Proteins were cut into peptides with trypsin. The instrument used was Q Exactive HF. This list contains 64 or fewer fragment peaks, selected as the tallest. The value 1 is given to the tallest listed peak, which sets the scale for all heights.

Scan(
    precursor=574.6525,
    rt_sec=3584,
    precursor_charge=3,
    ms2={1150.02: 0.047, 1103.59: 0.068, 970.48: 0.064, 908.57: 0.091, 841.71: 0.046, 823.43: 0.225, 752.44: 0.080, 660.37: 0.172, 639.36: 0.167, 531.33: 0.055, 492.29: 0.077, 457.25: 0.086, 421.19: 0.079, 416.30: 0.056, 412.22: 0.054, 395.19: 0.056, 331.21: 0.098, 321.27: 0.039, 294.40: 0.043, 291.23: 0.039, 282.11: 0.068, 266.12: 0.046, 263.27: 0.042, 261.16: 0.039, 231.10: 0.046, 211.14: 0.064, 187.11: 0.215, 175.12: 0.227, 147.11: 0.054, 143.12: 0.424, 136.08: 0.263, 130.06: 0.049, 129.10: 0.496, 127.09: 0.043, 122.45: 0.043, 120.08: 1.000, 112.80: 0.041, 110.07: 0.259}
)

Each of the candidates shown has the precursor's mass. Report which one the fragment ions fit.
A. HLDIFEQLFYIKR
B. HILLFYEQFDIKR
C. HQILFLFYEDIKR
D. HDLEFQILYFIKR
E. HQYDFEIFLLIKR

C, peptide HQILFLFYEDIKR.

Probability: 99%
Fragment ions: 120.08 immonium F; 136.08 immonium Y; 110.07 immonium H; 175.12 y1; 823.43 y6; 660.37 y5; 639.36 b5; 752.44 b6; 492.29 b4; 416.30 y3; 531.33 y4; 266.12 b2; 261.16 internal LF